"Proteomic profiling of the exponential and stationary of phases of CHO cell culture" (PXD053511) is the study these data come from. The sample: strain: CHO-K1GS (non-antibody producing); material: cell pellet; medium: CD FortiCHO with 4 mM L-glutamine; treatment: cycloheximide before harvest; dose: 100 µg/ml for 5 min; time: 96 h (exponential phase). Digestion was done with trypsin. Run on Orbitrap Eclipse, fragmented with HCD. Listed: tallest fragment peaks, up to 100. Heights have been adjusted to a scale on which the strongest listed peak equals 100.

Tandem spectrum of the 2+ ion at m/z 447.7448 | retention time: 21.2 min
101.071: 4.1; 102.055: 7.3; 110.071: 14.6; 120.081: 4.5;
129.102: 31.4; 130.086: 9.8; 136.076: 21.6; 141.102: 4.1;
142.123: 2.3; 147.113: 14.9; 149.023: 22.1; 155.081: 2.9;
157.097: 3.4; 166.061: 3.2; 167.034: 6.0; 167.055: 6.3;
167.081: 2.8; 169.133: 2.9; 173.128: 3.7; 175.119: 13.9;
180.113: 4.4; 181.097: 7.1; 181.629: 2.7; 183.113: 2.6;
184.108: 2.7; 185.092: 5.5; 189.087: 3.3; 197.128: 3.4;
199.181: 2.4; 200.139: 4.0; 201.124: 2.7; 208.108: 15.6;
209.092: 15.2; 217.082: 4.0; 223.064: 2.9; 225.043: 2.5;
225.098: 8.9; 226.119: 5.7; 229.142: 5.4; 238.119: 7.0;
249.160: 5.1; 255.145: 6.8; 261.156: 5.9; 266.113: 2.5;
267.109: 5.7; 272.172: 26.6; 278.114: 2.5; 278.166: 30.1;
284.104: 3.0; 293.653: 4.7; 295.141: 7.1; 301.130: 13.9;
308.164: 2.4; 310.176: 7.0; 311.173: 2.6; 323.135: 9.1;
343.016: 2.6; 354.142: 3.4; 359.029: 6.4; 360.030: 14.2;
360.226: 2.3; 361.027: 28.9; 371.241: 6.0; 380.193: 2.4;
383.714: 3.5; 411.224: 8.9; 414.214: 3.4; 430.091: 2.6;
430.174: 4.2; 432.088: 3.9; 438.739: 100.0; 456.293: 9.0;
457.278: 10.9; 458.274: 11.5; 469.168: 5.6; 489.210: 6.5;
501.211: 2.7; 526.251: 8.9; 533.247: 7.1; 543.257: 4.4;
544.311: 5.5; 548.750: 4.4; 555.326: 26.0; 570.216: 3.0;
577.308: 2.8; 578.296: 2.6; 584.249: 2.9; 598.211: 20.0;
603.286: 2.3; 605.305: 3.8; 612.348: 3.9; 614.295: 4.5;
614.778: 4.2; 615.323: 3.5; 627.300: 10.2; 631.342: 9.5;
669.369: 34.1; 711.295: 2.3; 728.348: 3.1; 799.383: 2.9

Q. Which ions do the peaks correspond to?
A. [(175.12, "y1+ +R"), (272.17, "y2+ +P"), (371.24, "y3+ +V"), (458.27, "y4+ +S"), (555.33, "y5+ +P"), (278.17, "y5++"), (612.35, "y6+ +G"), (669.37, "y7+ +G"), (383.71, "y8++ +P"), (226.12, "b2+ +QP"), (208.11, "b2-H2O+"), (209.09, "b2-NH3+"), (266.11, "b3-NH3+"), (323.14, "b4-NH3+"), (605.31, "b7-H2O+"), (101.07, "a1+"), (255.15, "a3+"), (438.74, "precursor-H2O++")]

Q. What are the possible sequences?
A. QPGGPSVPR
Confidence: firm, 99%